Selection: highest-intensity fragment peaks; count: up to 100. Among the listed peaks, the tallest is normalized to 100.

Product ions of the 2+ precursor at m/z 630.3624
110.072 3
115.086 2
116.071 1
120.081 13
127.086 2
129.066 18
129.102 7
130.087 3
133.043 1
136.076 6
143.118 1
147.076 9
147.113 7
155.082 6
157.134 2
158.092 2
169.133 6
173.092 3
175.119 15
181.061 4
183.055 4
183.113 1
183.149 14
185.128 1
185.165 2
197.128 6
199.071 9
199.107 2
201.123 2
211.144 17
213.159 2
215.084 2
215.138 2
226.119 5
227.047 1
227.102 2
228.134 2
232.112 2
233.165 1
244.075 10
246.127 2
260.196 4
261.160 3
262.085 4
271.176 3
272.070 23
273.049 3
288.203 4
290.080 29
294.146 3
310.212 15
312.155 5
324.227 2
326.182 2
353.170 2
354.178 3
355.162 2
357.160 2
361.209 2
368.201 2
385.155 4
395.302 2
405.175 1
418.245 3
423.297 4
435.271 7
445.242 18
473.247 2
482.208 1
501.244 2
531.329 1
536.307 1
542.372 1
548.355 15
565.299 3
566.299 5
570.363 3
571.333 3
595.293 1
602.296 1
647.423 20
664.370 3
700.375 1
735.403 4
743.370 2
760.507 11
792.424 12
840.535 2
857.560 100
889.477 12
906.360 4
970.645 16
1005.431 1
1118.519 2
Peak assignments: 175.119 y_1 +R; 288.203 y_2 +L; 435.271 y_3 +F; 548.355 y_4 +I; 647.423 y_5 +V; 760.507 y_6 +L; 857.560 y_7 +P; 970.645 y_8 +L; 290.080 b_2 +EC[+57.0215]; 158.092 y_1-NH3; 271.176 y_2-NH3; 418.245 y_3-NH3; 531.329 y_4-NH3; 840.535 y_7-NH3; 272.070 b_2-H2O; 385.155 b_3-H2O; 482.208 b_4-H2O; 595.293 b_5-H2O; 262.085 a_2; 183.149 int. LP-CO; 185.165 int. LV-CO; 211.144 int. LP; 213.159 int. LV; 233.165 int. IF-CO; 261.160 int. IF; 310.212 int. PLV; 324.227 int. LPL; 423.297 int. LPLV; 570.363 int. PLVIF; 120.081 imm F; 133.043 imm C(cam)
Candidate peptides:
1) EC[+57.0215]LPLVIFLR (0.99)
Mods: carbamidomethylation on C2; Theoretical neutral mass: 1258.7108 Da; Precursor mass error: -0.4 ppm; Explained intensity: 58%; Backbone bonds with an ion: 8 of 9; Observed mass: 1258.710 Da

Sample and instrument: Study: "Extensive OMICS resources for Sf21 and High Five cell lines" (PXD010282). The study covers Spodoptera frugiperda and Trichoplusia ni. The protease here was trypsin. Fragment m/z values are singly charged equivalents where a charge could be assigned, and as recorded otherwise.